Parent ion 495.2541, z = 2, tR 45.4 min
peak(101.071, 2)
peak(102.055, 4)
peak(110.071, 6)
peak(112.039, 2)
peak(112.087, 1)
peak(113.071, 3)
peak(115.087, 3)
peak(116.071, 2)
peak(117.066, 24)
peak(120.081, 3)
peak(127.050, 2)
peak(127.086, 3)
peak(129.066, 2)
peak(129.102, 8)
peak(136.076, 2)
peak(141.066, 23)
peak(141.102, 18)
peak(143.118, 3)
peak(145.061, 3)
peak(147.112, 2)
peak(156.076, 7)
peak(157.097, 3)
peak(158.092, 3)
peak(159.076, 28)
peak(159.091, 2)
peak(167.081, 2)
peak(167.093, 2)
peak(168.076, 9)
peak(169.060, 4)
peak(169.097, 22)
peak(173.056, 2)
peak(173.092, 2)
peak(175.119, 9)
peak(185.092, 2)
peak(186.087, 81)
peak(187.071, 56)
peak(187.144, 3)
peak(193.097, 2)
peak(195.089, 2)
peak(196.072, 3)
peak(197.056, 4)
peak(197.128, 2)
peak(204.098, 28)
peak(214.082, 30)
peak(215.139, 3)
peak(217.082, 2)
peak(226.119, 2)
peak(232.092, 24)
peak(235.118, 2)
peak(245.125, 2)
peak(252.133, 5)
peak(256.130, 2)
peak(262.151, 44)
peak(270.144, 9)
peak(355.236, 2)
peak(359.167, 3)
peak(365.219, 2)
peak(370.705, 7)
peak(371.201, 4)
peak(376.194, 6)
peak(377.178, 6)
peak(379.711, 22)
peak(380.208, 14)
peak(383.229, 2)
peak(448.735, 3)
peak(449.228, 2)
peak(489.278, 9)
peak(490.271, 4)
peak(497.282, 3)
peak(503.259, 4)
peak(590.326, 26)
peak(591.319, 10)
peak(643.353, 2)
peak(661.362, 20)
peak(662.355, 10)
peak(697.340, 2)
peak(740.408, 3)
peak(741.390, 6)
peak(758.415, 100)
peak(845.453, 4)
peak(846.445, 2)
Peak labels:
mz,ion
112.087,R-NH3 immonium
117.066,a1
141.102,int(PA-CO)
145.061,b1
157.097,int(SP-CO)
158.092,y1-NH3
159.076,int(AD-CO)
167.081,int(SP-H2O)
169.097,int(PA)
173.092,int(AT)
175.119,y1
185.092,int(SP)
187.071,int(AD)
204.098,a2
214.082,b2-H2O
232.092,b2
252.133,int(PAT-H2O)
256.130,int(SPA)
270.144,int(PAT)
370.705,y7-H2O(2+)
371.201,y7-NH3(2+)
379.711,y7(2+)
489.278,y4
590.326,y5
643.353,y6-H2O
661.362,y6
740.408,y7-H2O
741.390,y7-NH3
758.415,y7
845.453,y8
Proposed peptides:
#1 (cam)-SSPATADKR 80%

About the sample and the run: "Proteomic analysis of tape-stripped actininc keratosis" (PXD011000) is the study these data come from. Taxon: Homo sapiens. The study evaluates tape stripping of the stratum corneum as a non-invasive way to profile the skin proteome in actinic keratosis. Tape strips from lesional and normal skin of five patients were analysed by label-free LC-MS/MS, each in two technical replicate injections. Recorded for this sample: material: skin stratum corneum (tape strip); clinical group: normal skin. The protease here was trypsin. MS instrument: Q Exactive | fragmentation: HCD.